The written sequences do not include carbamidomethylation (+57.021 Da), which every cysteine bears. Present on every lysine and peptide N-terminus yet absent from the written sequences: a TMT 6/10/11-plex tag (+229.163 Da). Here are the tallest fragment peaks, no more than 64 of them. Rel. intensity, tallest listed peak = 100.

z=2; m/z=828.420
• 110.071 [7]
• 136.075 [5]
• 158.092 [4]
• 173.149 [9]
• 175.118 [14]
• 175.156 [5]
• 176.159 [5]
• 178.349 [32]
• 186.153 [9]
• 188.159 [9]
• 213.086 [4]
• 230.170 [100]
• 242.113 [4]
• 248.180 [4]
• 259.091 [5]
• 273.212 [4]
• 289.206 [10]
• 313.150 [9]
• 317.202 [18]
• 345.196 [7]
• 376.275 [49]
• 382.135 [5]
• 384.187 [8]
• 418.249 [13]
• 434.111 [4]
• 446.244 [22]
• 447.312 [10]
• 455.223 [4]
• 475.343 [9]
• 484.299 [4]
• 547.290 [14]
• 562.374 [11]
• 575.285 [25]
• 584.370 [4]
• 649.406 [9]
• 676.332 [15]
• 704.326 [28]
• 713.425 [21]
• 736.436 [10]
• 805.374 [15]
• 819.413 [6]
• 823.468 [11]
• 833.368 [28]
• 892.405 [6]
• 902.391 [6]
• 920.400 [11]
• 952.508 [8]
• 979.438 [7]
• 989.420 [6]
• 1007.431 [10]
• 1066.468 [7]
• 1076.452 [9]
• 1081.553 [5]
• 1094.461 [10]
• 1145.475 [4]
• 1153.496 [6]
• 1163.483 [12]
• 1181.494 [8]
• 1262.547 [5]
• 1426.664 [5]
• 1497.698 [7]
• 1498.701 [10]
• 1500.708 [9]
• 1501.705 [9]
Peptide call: SEEEQ(+0.98)SSSSVK [confident]
Molecular formula: C62[13C]8H116N14[15N]2O29 | Theoretical neutral mass: 1654.8303 Da | Intensity explained: 69% | Bonds covered: 10 of 10 | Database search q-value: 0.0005 | Protein: Heterogeneous nuclear ribonucleoproteins C1/C2 (HNRNPC, P07910) | Location: 233-243 | Neutral mass: 1654.825 Da
Interpreted peaks: y1 (376.28), y2 (475.34), y3 (562.37), y4 (649.41), y5 (736.44), y6 (823.47), y7 (952.51), y8 (1081.55), b1 (317.20), b2 (446.24), b3 (575.29), b4 (704.33), b5 (833.37), b6 (920.40), b7 (1007.43), b8 (1094.46), b9 (1181.49), b6-H2O (902.39), b7-H2O (989.42), b8-H2O (1076.45), b9-H2O (1163.48), b10-H2O (1262.55), a1 (289.21), a2 (418.25), a3 (547.29), a4 (676.33), a5 (805.37), a6 (892.41), a7 (979.44), a8 (1066.47), a9 (1153.50), p-H2O^2 (819.41), EE internal (259.09), intact tag (230.17)

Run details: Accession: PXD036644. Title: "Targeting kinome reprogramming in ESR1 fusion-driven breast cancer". Organisms in this study: Homo sapiens and Mus musculus. Experimental condition: material: patient-derived xenograft tumor; clinical group: ER-positive breast cancer; fraction: 04. The digesting enzyme was trypsin. Which instrument and fragmentation? LTQ Orbitrap and HCD.